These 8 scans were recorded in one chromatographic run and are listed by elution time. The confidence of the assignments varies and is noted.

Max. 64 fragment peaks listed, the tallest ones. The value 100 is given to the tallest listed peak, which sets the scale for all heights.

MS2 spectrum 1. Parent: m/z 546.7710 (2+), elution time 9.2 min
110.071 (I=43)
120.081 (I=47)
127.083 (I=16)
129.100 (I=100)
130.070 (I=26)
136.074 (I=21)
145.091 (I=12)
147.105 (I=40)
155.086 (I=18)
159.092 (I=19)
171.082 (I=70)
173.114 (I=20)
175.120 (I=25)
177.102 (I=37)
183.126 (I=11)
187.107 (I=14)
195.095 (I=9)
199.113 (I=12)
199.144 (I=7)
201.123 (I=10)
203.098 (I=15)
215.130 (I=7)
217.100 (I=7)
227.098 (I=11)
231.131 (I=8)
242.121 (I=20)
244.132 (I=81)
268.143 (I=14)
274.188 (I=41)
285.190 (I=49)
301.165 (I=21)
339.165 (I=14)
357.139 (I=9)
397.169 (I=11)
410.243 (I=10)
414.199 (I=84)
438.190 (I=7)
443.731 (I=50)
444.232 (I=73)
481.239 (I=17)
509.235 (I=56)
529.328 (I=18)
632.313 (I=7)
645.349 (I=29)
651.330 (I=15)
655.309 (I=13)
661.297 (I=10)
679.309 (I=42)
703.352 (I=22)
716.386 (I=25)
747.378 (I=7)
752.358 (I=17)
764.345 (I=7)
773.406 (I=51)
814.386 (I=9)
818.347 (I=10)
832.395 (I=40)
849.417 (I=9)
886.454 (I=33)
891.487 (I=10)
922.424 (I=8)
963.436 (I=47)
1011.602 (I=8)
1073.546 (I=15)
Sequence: KMEWQDVR picked at isotope +1
How sure: very likely, 85%
Other candidates: none of these (long shot, 15%)
Peak annotations:
m/z 159.092: W immonium
m/z 175.120: y1
m/z 274.188: y2
m/z 703.352: y5
m/z 814.386: y6-H2O
m/z 818.347: b6
m/z 832.395: y6
m/z 963.436: y7

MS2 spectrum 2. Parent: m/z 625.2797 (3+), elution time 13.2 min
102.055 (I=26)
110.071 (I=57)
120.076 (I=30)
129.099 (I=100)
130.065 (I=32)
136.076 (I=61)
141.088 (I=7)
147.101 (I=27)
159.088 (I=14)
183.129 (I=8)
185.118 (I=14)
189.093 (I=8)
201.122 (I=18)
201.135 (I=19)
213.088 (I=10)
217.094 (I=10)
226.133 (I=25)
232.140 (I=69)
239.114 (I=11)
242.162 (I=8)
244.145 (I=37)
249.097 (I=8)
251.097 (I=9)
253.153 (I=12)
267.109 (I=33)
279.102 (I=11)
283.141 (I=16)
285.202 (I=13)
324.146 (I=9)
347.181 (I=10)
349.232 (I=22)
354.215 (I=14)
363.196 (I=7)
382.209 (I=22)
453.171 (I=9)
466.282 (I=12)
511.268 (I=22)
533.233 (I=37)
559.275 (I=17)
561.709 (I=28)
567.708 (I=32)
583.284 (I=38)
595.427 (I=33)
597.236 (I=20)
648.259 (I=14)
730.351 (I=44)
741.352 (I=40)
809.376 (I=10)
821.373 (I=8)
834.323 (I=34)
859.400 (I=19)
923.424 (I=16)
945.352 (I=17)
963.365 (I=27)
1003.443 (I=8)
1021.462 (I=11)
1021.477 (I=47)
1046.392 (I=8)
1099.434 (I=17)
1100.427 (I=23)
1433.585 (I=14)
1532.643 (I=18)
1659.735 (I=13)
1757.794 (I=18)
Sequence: DPKVFWHEGEN[Deamidated]GEDGR picked at isotope +1
How sure: long shot, 30%
Other candidates: none of these (likely, 70%)
Peak annotations:
m/z 102.055: E immonium
m/z 110.071: H immonium
m/z 213.088: b2
m/z 232.140: y2
m/z 453.171: int(HEGE)
m/z 533.233: y5
m/z 648.259: y6
m/z 834.323: y8
m/z 945.352: y9-H2O
m/z 963.365: y9
m/z 1100.427: y10
m/z 1433.585: y12
m/z 1532.643: y13
m/z 1757.794: y15

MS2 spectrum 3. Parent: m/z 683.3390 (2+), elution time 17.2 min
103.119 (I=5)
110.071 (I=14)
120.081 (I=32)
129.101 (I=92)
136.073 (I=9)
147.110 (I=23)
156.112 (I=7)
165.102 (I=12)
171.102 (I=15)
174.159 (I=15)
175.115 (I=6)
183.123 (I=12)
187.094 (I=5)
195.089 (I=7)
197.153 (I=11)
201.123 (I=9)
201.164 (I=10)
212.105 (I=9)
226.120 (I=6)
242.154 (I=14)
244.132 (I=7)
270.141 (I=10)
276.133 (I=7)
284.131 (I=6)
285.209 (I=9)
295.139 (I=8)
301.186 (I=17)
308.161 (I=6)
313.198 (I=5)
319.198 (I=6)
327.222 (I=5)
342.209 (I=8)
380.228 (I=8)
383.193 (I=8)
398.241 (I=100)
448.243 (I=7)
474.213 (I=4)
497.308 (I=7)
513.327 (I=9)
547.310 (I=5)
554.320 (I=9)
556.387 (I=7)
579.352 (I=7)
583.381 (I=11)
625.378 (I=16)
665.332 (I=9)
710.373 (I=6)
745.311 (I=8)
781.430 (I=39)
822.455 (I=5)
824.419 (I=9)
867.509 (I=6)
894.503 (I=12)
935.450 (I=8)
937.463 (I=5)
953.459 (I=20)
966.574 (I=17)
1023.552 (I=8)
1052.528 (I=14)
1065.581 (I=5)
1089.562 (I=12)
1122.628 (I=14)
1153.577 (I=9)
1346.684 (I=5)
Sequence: NPTVENYVEATK picked at isotope +1
How sure: near certain, 99%
Peak annotations:
m/z 129.101: y1-H2O
m/z 136.073: Y immonium
m/z 147.110: y1
m/z 212.105: b2
m/z 295.139: b3-H2O
m/z 301.186: y3-H2O
m/z 319.198: y3
m/z 448.243: y4
m/z 547.310: y5
m/z 710.373: y6
m/z 824.419: y7
m/z 935.450: y8-H2O
m/z 953.459: y8
m/z 1052.528: y9
m/z 1153.577: y10

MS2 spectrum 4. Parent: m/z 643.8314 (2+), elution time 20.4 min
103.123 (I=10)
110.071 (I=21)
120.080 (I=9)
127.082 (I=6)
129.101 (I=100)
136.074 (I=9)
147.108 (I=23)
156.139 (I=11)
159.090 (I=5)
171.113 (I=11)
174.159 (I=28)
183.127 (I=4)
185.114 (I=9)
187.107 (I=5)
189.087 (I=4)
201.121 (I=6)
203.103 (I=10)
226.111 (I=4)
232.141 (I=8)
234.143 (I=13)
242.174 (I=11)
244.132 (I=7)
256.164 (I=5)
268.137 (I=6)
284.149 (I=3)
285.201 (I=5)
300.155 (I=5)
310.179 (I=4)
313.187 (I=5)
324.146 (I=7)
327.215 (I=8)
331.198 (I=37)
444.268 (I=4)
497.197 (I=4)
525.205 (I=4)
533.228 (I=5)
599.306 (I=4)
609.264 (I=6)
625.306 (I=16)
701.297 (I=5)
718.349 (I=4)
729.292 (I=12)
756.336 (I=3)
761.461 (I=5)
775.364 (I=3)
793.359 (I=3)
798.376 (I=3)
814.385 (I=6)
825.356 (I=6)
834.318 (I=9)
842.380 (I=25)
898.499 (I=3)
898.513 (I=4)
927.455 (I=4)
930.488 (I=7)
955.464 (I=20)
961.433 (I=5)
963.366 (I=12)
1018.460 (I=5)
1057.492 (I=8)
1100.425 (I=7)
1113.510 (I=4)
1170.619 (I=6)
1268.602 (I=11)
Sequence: DTGNHGFLLPSK picked at isotope +1
How sure: near certain, 99%
Peak annotations:
m/z 110.071: H immonium
m/z 120.080: F immonium
m/z 129.101: y1-H2O
m/z 189.087: a2
m/z 234.143: y2
m/z 313.187: y3-H2O
m/z 331.198: y3
m/z 525.205: b5
m/z 701.297: a7
m/z 729.292: b7
m/z 761.461: y7
m/z 814.385: a8
m/z 825.356: b8-NH3
m/z 842.380: b8
m/z 898.513: y8
m/z 955.464: b9
m/z 1170.619: y11

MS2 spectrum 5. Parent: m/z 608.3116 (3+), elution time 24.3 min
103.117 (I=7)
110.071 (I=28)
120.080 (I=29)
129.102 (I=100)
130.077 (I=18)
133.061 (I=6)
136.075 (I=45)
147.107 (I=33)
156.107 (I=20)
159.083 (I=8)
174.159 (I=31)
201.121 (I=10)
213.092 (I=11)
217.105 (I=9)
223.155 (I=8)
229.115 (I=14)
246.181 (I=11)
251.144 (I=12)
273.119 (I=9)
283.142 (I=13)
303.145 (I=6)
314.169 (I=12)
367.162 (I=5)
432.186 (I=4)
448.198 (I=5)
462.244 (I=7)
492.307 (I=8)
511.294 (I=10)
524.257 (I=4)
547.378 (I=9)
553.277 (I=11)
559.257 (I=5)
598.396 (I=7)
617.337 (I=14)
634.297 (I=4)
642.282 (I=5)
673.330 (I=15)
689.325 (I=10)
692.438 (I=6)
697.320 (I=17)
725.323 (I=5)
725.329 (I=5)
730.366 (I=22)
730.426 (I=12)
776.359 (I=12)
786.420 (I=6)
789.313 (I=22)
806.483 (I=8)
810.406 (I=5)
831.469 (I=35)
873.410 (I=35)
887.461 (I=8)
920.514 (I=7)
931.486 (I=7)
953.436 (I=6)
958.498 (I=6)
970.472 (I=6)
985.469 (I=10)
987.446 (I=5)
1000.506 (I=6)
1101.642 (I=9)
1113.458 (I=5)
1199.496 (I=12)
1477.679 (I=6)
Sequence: YFHHGM[Oxidation]INNSLFVVK picked at isotope +1
How sure: very likely, 90%
Peak annotations:
m/z 110.071: H immonium
m/z 120.080: F immonium
m/z 129.102: y1-H2O
m/z 136.075: Y immonium
m/z 246.181: y2
m/z 283.142: a2
m/z 448.198: b3
m/z 642.282: b5
m/z 692.438: y6
m/z 789.313: b6
m/z 806.483: y7
m/z 920.514: y8
m/z 1113.458: b9-NH3
m/z 1199.496: b10-H2O
m/z 1477.679: b12

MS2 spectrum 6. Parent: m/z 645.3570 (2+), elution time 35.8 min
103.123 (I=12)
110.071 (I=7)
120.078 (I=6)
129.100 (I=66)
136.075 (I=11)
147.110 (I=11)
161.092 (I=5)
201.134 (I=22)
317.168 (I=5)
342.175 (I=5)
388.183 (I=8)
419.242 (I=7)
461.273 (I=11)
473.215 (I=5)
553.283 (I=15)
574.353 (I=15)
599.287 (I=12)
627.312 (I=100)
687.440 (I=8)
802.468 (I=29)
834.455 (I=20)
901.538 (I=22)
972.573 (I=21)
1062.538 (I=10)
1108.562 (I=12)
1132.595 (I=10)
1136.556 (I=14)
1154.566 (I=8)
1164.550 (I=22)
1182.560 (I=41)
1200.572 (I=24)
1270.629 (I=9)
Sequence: TSQAVDIISGGLK picked at isotope +1
How sure: near certain, 99%
Peak annotations:
m/z 161.092: a2
m/z 388.183: b4
m/z 461.273: y5
m/z 574.353: y6
m/z 687.440: y7
m/z 802.468: y8
m/z 901.538: y9
m/z 972.573: y10

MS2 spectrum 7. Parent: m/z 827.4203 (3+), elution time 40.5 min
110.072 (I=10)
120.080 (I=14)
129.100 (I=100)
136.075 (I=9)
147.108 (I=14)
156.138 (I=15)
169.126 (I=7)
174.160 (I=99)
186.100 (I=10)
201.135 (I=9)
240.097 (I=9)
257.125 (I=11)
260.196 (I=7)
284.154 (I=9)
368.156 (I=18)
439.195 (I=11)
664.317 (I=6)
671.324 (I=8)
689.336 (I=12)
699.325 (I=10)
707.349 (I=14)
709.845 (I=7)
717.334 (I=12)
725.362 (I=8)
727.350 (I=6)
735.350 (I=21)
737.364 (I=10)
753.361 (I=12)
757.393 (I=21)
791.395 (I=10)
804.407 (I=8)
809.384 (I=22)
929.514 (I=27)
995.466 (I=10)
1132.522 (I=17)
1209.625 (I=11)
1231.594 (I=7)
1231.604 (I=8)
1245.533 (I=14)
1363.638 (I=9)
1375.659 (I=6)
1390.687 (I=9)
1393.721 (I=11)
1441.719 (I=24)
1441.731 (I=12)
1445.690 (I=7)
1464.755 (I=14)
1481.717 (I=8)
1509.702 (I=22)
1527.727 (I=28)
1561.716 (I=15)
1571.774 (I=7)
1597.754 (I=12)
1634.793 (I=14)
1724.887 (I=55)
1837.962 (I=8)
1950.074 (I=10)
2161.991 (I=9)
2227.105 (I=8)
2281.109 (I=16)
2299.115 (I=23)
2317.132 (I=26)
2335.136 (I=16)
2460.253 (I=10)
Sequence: QQQAGQ[Deamidated]IPVSPIVHDQDTFELK picked at isotope +1
How sure: long shot, 35%
Other candidates: QQQ[Deamidated]AGQIPVSPIVHDQDTFELK picked at isotope +1 (long shot, 25%); Q[Deamidated]QQAGQIPVSPIVHDQDTFELK picked at isotope +1 (long shot, 15%); QQQAGQIPVSPIVHDQDTFELK picked at isotope +2 (long shot, 10%)
Peak annotations, assuming the first:
m/z 110.072: H immonium
m/z 120.080: F immonium
m/z 240.097: b2-NH3
m/z 257.125: b2
m/z 260.196: y2
m/z 368.156: b3-NH3
m/z 439.195: b4-NH3
m/z 735.350: y6-NH3
m/z 737.364: b7-H2O
m/z 791.395: b15-H2O++
m/z 995.466: y8
m/z 1132.522: y9
m/z 1231.594: y10
m/z 1441.731: y12
m/z 1724.887: y15
m/z 1837.962: y16

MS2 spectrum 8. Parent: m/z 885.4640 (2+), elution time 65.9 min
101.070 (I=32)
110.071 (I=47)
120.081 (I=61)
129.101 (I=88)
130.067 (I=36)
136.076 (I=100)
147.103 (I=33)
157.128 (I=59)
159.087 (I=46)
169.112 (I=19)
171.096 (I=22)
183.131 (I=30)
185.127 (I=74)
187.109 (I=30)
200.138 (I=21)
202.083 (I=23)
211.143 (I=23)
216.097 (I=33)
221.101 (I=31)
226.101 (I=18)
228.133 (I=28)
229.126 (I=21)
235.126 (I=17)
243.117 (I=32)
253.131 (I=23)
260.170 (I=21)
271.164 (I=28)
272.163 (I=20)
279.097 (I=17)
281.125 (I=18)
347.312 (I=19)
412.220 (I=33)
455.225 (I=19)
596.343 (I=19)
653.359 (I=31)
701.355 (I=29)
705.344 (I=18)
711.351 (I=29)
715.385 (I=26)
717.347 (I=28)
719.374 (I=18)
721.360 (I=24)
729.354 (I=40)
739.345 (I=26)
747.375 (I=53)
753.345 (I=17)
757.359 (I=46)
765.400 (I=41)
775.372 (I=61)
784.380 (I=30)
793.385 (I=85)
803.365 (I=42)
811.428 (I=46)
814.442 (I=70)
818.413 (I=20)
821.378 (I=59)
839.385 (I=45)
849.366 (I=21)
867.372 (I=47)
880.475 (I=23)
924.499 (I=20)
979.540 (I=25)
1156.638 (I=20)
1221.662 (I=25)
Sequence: ALSQPSNLLQLNVGNAM
How sure: long shot, 25%
Other candidates: none of these (likely, 75%)
Peak annotations:
m/z 101.070: Q immonium
m/z 185.127: b2
m/z 272.163: b3
m/z 811.428: b8
m/z 924.499: b9

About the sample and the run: Cleaved with trypsin.